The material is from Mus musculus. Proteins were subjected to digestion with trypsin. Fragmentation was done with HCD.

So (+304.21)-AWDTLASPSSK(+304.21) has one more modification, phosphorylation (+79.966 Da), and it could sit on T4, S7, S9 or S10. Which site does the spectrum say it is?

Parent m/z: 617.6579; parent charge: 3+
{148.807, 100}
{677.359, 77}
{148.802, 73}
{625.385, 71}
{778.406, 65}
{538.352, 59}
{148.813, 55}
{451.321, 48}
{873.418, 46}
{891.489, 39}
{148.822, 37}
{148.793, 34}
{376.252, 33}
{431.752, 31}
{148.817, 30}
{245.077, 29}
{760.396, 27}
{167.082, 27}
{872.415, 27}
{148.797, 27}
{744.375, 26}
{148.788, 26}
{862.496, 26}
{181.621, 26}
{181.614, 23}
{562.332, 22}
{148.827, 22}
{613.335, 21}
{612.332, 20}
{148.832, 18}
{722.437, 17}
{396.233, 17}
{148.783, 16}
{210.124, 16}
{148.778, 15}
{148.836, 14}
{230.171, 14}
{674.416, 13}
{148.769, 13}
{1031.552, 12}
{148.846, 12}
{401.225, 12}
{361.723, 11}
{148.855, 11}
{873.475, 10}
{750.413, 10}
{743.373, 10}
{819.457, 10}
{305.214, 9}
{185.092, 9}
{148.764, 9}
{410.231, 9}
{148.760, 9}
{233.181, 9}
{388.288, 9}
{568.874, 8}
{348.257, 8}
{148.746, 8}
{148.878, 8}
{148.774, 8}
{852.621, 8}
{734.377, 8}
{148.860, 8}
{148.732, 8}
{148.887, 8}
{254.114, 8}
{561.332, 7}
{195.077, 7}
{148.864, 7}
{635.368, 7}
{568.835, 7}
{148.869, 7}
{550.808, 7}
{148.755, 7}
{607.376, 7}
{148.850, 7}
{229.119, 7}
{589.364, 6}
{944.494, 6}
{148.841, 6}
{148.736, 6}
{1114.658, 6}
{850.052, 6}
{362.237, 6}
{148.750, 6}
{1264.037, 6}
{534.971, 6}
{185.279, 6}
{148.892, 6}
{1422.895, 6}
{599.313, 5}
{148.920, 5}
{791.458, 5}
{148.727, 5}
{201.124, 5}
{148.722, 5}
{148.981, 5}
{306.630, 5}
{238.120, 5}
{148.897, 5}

Checked against y4++ at 361.723, y3 at 625.385 and y4 at 722.437: S7 fits, no fit for S9. Supporting ion data: b4 at 778.406 and b5 at 891.489. Fit: S7, not T4. Compatible with y2 at 538.352, y3 at 625.385 and y4 at 722.437: S7. Not compatible: S10. Site assignment: S7 ((+304.21)-AWDTLAS(+79.97)PSSK(+304.21)).

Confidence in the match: near certain, 99%
Peak identities: b3 = 677.359, y3 = 625.385, b4 = 778.406, y2 = 538.352, y1 = 451.321, b5 = 891.489, b1 = 376.252, y6-H3PO4++ = 431.752, b4-H2O = 760.396, y5-NH3 = 872.415, y6-H3PO4 = 862.496, b2 = 562.332, y4 = 722.437, y5-H3PO4++ = 396.233, b7-H3PO4 = 1031.552, y4++ = 361.723, b5-H2O = 873.475, a4 = 750.413, intact tag = 305.214, a1 = 348.257, y3-H2O = 607.376, y5-H3PO4 = 791.458